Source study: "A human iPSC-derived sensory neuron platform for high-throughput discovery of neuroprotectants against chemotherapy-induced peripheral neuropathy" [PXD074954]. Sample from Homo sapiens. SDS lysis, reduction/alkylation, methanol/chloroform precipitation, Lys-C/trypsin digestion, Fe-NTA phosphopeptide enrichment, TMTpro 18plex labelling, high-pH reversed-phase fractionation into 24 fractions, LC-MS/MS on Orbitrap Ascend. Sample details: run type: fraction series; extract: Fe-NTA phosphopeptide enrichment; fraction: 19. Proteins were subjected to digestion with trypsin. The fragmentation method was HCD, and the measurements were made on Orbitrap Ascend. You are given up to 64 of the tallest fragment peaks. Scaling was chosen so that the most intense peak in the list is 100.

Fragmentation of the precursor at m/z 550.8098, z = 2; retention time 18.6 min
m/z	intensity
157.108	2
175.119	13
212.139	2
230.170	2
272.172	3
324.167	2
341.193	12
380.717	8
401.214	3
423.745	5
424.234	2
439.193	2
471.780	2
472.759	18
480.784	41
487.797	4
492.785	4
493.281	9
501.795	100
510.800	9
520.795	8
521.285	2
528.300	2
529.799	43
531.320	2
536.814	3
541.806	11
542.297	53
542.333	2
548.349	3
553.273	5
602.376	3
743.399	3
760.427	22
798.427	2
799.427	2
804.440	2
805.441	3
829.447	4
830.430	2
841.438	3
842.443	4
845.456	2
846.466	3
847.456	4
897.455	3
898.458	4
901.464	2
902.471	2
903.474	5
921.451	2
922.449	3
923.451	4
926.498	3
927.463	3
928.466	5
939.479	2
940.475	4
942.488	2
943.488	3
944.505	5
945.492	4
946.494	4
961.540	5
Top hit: unknown
Neutral mass: 1099.605 Da